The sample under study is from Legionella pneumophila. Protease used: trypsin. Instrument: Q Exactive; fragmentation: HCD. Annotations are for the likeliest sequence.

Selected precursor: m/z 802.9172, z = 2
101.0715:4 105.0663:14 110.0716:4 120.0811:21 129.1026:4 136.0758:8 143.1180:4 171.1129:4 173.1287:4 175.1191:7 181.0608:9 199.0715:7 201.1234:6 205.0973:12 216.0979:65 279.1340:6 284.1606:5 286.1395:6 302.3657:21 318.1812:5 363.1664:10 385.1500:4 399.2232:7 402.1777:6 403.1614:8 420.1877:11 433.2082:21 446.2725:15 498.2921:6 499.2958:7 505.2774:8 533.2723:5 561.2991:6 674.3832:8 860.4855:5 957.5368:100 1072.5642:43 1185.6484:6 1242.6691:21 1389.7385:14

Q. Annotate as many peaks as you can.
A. 175.1191 y1 +R, 446.2725 y4 +SLA, 561.2991 y5 +D, 674.3832 y6 +L, 860.4855 y8 +SV, 957.5368 y9 +P, 1072.5642 y10 +D, 1185.6484 y11 +I, 1242.6691 y12 +G, 1389.7385 y13 +F, 216.0979 b2 +SQ, 363.1664 b3 +F, 420.1877 b4 +G, 533.2723 b5 +I, 199.0715 b2-NH3, 402.1777 b4-H2O, 403.1614 b4-NH3, 505.2774 a5, 143.1180 int. GI-CO, 171.1129 int. GI, 173.1287 int. SL-CO, 201.1234 int. SL, 205.0973 int. FG, 284.1606 int. PSV, 286.1395 int. GID, 318.1812 int. FGI, 433.2082 int. FGID, 101.0715 Q immonium, 120.0811 F immonium

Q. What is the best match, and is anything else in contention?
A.
- SQFGIDPSVLDSLAR, confident

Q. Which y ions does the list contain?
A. y1, y4, y5, y6, y8, y9, y10, y11, y12 and y13.